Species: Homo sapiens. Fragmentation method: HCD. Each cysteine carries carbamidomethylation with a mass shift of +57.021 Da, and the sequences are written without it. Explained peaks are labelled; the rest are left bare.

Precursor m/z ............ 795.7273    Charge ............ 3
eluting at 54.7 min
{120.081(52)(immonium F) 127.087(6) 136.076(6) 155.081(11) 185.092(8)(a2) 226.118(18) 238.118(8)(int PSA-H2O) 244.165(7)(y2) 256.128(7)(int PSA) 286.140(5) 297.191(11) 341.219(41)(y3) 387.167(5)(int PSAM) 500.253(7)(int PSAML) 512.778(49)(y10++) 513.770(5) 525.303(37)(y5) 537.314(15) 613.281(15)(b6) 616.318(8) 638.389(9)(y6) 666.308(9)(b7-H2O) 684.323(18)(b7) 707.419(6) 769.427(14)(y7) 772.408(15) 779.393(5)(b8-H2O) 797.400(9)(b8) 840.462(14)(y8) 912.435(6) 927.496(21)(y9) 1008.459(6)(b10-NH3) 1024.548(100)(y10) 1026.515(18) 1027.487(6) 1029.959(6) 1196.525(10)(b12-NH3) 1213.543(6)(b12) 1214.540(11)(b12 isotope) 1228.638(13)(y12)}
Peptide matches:
* PDGTLEALNNMGFPSAMLPSPPK picked at isotope +1 [fairly high]
Modified residues: none
Calculated mass: 2383.1552 Da
Share of listed intensity explained: 77%
Bonds covered: 13 of 22
Neutral mass: 2384.160 Da (M+1 peak)
Order taken from the database: P1-E6, N9-M11, P19-S20, P22-K23